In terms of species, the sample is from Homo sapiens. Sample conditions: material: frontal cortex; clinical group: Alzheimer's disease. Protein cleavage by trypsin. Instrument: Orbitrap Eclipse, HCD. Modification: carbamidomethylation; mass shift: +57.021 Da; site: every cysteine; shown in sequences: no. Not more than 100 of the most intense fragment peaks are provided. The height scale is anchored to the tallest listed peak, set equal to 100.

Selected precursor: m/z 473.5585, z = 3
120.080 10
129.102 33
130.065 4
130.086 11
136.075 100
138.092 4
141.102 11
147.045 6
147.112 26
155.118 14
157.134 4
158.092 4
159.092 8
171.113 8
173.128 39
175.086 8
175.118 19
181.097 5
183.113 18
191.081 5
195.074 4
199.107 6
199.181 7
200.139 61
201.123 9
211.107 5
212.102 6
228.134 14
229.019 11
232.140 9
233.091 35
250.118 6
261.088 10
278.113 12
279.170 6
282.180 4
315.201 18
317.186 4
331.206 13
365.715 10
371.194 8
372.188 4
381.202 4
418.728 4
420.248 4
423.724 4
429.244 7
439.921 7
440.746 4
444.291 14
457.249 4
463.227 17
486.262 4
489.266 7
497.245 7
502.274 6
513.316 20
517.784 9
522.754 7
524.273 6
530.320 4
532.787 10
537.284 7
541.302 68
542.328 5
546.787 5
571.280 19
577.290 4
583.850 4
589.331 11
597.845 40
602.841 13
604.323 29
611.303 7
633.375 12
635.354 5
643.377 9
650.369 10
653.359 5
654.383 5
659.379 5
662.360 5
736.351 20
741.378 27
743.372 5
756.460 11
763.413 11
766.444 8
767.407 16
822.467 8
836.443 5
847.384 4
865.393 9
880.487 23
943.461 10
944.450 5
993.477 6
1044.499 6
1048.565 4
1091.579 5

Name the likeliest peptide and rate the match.
YNPTW(ox)HCIVGR
Certainty: 0.90

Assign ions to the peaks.
175.118 is y1 +R; 232.140 is y2 +G; 331.206 is y3 +V; 444.291 is y4 +I; 604.323 is y5 +C; 741.378 is y6 +H; 371.194 is y6²⁺; 943.461 is y7 +W(ox); 1044.499 is y8 +T; 522.754 is y8²⁺; 571.280 is y9²⁺ +P; 278.113 is b2 +YN; 158.092 is y1-NH3; 261.088 is b2-NH3; 250.118 is a2; 136.075 is Y immonium; 159.092 is W immonium